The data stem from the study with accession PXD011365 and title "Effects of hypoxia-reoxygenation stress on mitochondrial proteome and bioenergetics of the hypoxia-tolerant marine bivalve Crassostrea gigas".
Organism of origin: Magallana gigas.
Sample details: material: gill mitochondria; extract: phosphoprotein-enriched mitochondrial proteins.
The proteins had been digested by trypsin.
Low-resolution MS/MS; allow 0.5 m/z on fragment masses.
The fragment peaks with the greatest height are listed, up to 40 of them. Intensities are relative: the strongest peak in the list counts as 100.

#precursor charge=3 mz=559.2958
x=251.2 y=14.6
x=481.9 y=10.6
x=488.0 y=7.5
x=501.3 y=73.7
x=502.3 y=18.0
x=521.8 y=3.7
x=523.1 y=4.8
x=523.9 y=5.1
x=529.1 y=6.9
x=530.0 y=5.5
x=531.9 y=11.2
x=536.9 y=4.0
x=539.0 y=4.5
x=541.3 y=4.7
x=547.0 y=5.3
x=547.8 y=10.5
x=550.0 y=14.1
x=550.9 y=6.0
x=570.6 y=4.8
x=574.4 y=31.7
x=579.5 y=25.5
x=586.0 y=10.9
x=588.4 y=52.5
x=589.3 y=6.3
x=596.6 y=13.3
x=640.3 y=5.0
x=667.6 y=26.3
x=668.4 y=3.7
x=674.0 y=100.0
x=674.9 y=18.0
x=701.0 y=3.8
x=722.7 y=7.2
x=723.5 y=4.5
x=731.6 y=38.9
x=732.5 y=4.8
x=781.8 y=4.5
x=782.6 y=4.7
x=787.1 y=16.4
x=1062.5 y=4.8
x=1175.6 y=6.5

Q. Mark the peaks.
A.
501.3: y4+
251.2: y4++
529.1: y9++
586.0: y10++
667.6: y11++
731.6: y12++
781.8: y13++
521.8: y13+++
1062.5: b9+
531.9: b9++
1175.6: b10+
588.4: b10++
701.0: b12++
579.5: b10-H2O++
502.3: y4+ isotope

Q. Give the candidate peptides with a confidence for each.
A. {"LTQYIDRDGIPQTR": "99%"}

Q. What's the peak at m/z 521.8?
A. The peak at m/z 521.8 is assigned to y13+++, which represents the last 13 residues (TQYIDRDGIPQTR), charge 3+.

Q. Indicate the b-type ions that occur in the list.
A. b9, b10 and b12.

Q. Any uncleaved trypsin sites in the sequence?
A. The peptide has 1, after R7.

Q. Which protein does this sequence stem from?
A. calcium/calmodulin-dependent protein kinase (CGI_10026068, K1PZN1), residues 445 to 458; it is shared, with other genes numbering 1.